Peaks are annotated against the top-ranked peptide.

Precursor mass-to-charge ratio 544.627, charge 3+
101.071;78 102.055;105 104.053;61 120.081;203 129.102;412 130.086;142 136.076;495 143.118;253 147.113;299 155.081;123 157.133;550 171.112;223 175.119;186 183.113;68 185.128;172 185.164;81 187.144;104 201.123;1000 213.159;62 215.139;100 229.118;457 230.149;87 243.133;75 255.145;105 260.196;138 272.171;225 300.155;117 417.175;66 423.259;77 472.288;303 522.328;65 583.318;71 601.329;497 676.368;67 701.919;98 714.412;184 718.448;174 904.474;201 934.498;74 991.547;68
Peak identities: y1 +R = 175.119, y2 +P = 272.171, y4 +SL = 472.288, y5 +E = 601.329, y6 +I = 714.412, y8 +GY = 934.498, b2 +GL = 171.112, y2-NH3 = 255.145, y5-H2O = 583.318, a2 = 143.118, internal-TPT = 300.155, E immonium = 102.055, Y immonium = 136.076
Top hit: GLVETPTGYIESLPR (confidence 99%)
Modified residues: none; Elemental formula: C73H118N18O24; Calculated monoisotopic mass: 1630.8566 Da; Share of listed intensity explained: 36%; Backbone bonds with an ion: 7 of 14; Protein: Nucleosome assembly protein 1-like 1 (NAP1L1, P55209); Location: 58-72; Protein's organism: Homo sapiens; Precursor neutral mass: 1630.859 Da; Order not shown by the fragments: G1-L2, V3-T7, G8-Y9, S12-L13

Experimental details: The sample was prepared from Homo sapiens. Sample details: method: strong cation exchange fractionation; extract: strong cation exchange peptide fraction; fraction: SCX fraction 4. Fragmentation: HCD.